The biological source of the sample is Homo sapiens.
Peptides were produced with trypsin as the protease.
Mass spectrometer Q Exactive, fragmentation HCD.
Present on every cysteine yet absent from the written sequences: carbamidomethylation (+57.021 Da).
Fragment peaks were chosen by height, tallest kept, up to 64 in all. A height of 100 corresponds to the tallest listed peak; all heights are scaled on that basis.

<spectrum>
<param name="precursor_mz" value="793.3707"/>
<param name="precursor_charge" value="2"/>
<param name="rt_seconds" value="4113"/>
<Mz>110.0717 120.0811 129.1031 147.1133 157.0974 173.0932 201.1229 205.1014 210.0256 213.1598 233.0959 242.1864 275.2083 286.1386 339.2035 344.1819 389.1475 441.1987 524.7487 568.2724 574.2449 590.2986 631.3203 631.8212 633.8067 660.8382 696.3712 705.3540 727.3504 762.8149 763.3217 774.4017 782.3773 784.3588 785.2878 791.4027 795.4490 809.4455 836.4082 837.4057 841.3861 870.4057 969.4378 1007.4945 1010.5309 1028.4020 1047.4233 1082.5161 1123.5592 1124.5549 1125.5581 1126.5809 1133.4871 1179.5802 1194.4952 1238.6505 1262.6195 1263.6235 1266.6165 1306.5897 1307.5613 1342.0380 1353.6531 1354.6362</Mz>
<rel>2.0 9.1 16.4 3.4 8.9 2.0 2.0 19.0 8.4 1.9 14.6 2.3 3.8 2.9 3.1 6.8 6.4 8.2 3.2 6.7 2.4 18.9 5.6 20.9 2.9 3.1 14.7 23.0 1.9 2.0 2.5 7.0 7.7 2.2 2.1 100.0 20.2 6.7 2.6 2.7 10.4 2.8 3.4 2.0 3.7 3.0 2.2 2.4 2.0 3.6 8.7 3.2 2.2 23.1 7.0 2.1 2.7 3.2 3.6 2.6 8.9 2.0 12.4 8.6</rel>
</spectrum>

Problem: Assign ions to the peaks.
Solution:
ion	m/z
y10	1179.5802
a2	205.1014
y10²⁺	590.2986
b2	233.0959
y12	1353.6531
y7	841.3861
y3	344.1819
y5	568.2724
b4-H2O	389.1475
y11	1266.6165
y8	969.4378
int PLQ	339.2035
y11²⁺	633.8067
y9	1082.5161
parent-H2O²⁺	784.3588
immonium H	110.0717
b7-H2O	727.3504

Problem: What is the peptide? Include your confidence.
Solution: TMSSPLQCIHSPDL
Confidence in the match: 0.99

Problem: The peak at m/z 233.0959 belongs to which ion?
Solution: The ion b2 gives the peak at m/z 233.0959; it corresponds to the first 2 residues (TM), charge 1+.

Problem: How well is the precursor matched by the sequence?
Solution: Expected m/z 793.3711; deviation -0.5 ppm.

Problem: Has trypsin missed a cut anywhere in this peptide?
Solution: None present.

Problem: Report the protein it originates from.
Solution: Pulmonary surfactant-associated protein B (SFTPB, P07988), residues 368 to 381.